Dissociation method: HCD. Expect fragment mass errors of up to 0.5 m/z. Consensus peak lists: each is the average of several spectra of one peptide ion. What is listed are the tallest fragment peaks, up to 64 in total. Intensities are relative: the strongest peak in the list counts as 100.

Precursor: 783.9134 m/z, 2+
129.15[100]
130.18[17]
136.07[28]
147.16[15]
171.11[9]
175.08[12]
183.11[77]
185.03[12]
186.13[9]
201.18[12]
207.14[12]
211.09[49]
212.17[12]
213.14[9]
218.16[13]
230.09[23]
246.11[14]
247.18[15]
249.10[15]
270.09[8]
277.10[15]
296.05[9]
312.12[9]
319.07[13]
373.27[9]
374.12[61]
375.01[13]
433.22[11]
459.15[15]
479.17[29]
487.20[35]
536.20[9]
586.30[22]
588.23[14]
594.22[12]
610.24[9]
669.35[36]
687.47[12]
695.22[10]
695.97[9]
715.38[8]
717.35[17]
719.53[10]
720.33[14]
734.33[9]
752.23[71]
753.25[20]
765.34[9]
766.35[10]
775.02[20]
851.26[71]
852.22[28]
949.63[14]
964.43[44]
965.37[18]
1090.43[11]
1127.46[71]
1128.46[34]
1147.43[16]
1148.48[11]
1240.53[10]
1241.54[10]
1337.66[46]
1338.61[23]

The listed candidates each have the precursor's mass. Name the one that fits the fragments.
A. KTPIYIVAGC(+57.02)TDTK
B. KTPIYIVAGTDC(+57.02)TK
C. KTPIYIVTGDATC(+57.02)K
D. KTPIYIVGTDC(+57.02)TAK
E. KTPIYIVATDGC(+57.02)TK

Choose D, KTPIYIVGTDC(+57.02)TAK. A count of matched b and y ions gives 10 for A, 10 for B, 14 for C, 16 for D and 10 for E.

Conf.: near certain
Fragment annotation: 129.15: y1-H2O, 136.07: imm Y, 147.16: y1, 218.16: y2, 230.09: b2, 319.07: y3, 479.17: y4, 487.20: b9++, 586.30: b5-NH3, 594.22: y5, 669.35: y12++, 695.22: y6, 752.23: y7, 753.25: y7 M+1, 775.02: precursor-H2O++, 851.26: y8, 852.22: y8 M+1, 964.43: y9, 965.37: y9 M+1, 1127.46: y10, 1128.46: y10 M+1, 1240.53: y11, 1241.54: y11 M+1, 1337.66: y12, 1338.61: y12 M+1